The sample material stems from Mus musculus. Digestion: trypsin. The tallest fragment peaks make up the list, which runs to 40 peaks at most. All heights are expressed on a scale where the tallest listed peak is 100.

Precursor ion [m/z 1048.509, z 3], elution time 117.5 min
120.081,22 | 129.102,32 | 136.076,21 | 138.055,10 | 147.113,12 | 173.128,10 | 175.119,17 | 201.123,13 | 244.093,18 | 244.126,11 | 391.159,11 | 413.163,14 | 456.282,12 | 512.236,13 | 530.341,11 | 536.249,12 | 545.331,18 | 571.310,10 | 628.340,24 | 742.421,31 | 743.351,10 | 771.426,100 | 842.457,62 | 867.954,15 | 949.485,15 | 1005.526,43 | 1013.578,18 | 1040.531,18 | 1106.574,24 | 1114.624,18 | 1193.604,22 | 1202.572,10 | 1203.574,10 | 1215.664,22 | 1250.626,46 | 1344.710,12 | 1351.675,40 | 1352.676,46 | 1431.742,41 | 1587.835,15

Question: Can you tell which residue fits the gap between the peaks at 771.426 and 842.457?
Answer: It works out to 71.031, which fits alanine (A) (residue mass 71.037).

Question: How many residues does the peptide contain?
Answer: The peptide has 29 residues.

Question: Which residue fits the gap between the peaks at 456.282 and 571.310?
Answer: Peak-to-peak difference 115.028; matches aspartate (D), residue mass 115.027.

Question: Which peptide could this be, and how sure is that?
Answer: IDKVDGDVC(cam)SLNEFSITGSTYAPEGEVLK, probability 99%

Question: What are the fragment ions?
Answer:
mz,ion
120.08,imm. F
129.10,y1-H2O
136.08,imm. Y
147.11,y1
201.12,a2
244.09,int. NE
391.16,int. NEF
456.28,b4
512.24,int. PEGEV
545.33,y5
571.31,b5
743.35,b7
771.43,y7
842.46,y8
1005.53,y9
1106.57,y10
1193.60,y11
1202.57,b11
1203.57,b11 isotope
1250.63,y12
1351.68,y13
1352.68,y13 isotope

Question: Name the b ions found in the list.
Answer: b4, b5, b7 and b11.

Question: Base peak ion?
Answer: m/z 771.426, ion y7, the last 7 residues (PEGEVLK), charge 1+.

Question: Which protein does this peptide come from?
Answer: Sarcoplasmic/endoplasmic reticulum calcium ATPase 1 (Atp2a1, Q8R429), residues 369 to 397.

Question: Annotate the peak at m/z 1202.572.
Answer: The signal at m/z 1202.572 is annotated b11: the first 11 residues (IDKVDGDVCSL), charge 1+.